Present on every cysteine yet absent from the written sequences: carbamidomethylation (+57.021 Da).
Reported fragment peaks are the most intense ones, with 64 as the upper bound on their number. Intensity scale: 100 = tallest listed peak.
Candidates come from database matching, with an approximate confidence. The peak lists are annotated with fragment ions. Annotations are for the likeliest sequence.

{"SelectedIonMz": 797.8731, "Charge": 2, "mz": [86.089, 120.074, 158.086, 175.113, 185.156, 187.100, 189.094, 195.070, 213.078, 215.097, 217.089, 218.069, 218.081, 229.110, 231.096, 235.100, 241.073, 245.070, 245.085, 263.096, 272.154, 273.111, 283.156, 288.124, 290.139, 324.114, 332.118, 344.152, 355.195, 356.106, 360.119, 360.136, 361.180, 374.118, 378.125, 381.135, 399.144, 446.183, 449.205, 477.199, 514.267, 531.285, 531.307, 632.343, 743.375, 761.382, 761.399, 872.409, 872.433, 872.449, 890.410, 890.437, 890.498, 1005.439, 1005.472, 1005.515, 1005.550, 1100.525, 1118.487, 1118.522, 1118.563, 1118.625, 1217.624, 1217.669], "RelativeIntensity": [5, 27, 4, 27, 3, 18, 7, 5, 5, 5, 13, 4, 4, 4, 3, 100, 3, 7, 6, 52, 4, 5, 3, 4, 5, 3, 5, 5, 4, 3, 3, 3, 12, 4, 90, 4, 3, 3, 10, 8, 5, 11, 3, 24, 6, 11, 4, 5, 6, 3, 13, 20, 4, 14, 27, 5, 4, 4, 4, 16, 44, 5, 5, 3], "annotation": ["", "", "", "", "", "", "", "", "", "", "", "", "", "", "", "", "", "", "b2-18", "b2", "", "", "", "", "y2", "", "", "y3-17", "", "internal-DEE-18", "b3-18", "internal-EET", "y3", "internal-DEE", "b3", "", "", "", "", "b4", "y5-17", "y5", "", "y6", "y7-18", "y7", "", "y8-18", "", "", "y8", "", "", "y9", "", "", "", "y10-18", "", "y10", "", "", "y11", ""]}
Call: N(deam)FDVLDEETGLADR
Conf.: very strong
Runners-up: none close
Modified residues: deamidation on N1 | Calculated mass: 1593.7158 Da | Precursor mass error: +9.9 ppm | Bond coverage: 10 of 13 | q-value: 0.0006 | From protein: Alkyl hydroperoxide reductase C (ahpC, P80239) | Measured neutral mass: 1593.732 Da

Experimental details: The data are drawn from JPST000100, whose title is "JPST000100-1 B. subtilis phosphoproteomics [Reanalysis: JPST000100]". Material from Bacillus subtilis was analysed. The proteins had been digested by trypsin. Instrument of acquisition: TripleTOF 5600.